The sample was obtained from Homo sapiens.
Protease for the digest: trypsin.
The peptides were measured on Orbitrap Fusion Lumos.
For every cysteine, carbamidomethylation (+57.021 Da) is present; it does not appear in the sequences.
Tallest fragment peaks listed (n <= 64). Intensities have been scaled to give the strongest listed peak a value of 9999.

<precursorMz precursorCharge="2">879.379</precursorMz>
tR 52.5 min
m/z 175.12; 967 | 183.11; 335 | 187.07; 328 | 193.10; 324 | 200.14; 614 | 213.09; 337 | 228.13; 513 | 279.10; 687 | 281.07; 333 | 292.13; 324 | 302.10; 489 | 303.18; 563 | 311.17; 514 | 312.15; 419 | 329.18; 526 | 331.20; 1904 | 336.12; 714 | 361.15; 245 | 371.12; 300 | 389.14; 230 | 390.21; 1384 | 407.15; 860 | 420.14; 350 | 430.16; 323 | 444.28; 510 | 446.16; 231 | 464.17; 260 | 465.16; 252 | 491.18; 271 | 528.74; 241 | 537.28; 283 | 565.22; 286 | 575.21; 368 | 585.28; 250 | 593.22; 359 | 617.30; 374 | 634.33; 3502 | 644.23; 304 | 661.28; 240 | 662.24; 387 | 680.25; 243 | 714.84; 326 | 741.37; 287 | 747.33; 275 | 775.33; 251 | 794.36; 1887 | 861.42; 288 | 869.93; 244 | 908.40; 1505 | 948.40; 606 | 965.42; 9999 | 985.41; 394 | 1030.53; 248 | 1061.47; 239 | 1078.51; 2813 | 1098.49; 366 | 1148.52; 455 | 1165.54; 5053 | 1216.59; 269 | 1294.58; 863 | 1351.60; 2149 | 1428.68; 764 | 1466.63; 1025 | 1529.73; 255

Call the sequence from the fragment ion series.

The neutral mass calculated from the precursor m/z 879.379 and charge 2+ is 1756.743 Da.

y ladder from the C-terminus, baseline water + proton = 19.018:
y1 175.12: +156.10 = R
y2 303.18: +128.06 = Q
y3 390.21: +87.03 = S
y4 537.28: +147.07 = F
y5 634.33: +97.05 = P
y6 794.36: +160.03 = C(+57.02)
y7 908.40: +114.04 = N
y8 965.42: +57.02 = G
y9 1078.51: +113.09 = L/I
y10 1165.54: +87.03 = S
y11 1294.58: +129.04 = E
y12 1351.60: +57.02 = G
y13 1466.63: +115.03 = D
Subtracting the last y ion from MH+: 291.12 = possibly Q + Y (order not shown)

b fragments, read from the N-terminus, starting with one proton (1.007):
b? 292.13: +291.12 = possibly Q + Y (order not shown)
b? 407.15: +115.02 = D
b? 464.17: +57.02 = G
b? 593.22: +129.05 = E
b? 680.25: +87.03 = S

That gives <291.12>DGESLGNCPFSQR; these steps do not settle the rest. Leu and Ile weigh the same, so both are written L.

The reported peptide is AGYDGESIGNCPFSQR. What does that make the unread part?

AGY weighs 291.122, for the gap of 291.12.
Whole peptide: calculated 1756.747 Da, measured 1756.743.

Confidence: 99%
Peak annotations:
| m/z | ion |
|---|---|
| 965.42 | y8 |
| 1165.54 | y10 |
| 634.33 | y5 |
| 1078.51 | y9 |
| 1351.60 | y12 |
| 794.36 | y6 |
| 908.40 | y7 |
| 390.21 | y3 |
| 1466.63 | y13 |
| 175.12 | y1 |
| 1294.58 | y11 |
| 407.15 | b4 |
| 336.12 | internal GYD |
| 279.10 | internal YD |
| 948.40 | y8-17 |
| 303.18 | y2 |
| 302.10 | internal DGE |
| 1148.52 | y10-17 |
| 662.24 | b7-18 |
| 617.30 | y5-17 |
| 575.21 | b6-18 |
| 593.22 | b6 |
| 187.07 | internal GE |
| 292.13 | b3 |
| 565.22 | a6 |
| 537.28 | y4 |
| 464.17 | b5 |
| 465.16 | internal YDGE |
| 775.33 | b8-18 |
| 680.25 | b7 |
| 446.16 | b5-18 |